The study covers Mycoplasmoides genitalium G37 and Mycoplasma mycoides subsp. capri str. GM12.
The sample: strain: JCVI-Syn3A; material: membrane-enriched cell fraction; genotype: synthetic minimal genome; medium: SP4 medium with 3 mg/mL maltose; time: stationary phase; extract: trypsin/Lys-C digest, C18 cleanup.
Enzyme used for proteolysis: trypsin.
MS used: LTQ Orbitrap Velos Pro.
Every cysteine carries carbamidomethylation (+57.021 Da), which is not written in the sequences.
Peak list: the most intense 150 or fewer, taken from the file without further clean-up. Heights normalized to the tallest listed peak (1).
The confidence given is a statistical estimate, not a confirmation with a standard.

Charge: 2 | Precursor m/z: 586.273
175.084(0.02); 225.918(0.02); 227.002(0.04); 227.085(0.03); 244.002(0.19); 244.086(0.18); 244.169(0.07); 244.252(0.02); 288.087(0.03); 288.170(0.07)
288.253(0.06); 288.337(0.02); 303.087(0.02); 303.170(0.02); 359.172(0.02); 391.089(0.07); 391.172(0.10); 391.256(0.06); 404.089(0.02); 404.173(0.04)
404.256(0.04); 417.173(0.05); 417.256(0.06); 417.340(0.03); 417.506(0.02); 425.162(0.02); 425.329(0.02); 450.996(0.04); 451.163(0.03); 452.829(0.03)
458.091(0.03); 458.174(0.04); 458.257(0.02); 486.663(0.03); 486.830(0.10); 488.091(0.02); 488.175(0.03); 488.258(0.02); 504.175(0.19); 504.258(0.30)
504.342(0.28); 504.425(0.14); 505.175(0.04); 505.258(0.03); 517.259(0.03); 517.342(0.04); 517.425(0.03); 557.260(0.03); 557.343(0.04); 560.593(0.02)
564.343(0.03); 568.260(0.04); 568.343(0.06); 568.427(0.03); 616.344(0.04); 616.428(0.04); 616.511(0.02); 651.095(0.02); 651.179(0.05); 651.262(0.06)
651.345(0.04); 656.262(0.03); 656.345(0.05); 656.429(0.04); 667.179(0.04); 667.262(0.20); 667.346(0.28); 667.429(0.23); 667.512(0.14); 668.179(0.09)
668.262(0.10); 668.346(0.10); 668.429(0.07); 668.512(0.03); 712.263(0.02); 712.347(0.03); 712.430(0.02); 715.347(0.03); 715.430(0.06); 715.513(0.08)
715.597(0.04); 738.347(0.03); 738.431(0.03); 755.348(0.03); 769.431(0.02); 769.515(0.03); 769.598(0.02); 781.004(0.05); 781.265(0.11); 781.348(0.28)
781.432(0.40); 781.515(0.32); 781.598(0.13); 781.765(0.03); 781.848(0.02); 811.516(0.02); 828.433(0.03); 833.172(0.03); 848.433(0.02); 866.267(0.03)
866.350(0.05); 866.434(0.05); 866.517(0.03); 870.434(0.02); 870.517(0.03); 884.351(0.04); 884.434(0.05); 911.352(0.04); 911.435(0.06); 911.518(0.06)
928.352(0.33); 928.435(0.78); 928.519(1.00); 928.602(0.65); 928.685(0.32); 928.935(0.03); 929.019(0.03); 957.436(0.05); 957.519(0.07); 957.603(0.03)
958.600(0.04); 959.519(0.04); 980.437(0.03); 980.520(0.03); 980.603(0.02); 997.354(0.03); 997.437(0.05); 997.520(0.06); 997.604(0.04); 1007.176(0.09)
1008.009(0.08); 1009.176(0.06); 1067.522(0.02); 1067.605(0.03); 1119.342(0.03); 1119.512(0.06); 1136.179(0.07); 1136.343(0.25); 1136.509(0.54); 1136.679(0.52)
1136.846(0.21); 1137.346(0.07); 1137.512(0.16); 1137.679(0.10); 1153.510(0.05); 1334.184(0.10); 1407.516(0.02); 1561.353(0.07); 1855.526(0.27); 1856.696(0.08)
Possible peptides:
* DQFNYSEIR: 99%
Modified residues: none; Elemental formula: C51H74N14O18; Matched intensity: 15%; Bonds covered: 7 of 8; Source protein: Histidine--tRNA ligase (hisS, P62372); Neutral mass: 1170.531 Da; Termini: one end was not made by the enzyme
Matched peaks: 417.26 y3, 504.26 y4, 667.35 y5, 928.44 y7, 244.09 b2, 391.17 b3, 884.35 b7, 997.44 b8, 911.44 y7-NH3, 488.18 b4-NH3, 651.26 b5-NH3, 866.35 b7-H2O, 980.44 b8-NH3